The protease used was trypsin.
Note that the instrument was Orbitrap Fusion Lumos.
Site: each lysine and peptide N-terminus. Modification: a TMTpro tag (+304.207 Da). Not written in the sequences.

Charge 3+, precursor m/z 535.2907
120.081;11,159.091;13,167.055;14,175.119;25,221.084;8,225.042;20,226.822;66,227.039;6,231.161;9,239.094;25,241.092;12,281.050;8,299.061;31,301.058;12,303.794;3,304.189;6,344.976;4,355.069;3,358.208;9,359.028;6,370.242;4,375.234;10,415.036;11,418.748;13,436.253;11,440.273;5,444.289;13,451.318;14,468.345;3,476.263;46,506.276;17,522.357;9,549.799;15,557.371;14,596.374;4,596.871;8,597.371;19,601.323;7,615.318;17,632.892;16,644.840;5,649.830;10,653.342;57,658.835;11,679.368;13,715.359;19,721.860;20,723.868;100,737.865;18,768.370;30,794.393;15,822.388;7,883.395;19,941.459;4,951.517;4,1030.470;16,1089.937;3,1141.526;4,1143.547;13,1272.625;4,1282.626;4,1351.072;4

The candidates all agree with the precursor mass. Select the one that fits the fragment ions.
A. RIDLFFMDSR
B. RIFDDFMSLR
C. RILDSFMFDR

B, that is, RIFDDFMSLR.

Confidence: firm, 99%
Matched peaks: 120.081 Imm-F | 175.119 y(1) | 231.161 b(1)(2+) | 358.208 y(3)-NH3 | 375.234 y(3) | 418.748 b(4)(2+) | 476.263 b(5)(2+) | 506.276 y(4) | 549.799 b(6)(2+) | 557.371 b(2)-NH3 | 615.318 b(7)(2+) | 649.830 b(8)-H2O(2+) | 653.342 y(5) | 658.835 b(8)(2+) | 768.370 y(6) | 883.395 y(7) | 951.517 b(5) | 1030.470 y(8) | 1143.547 y(9)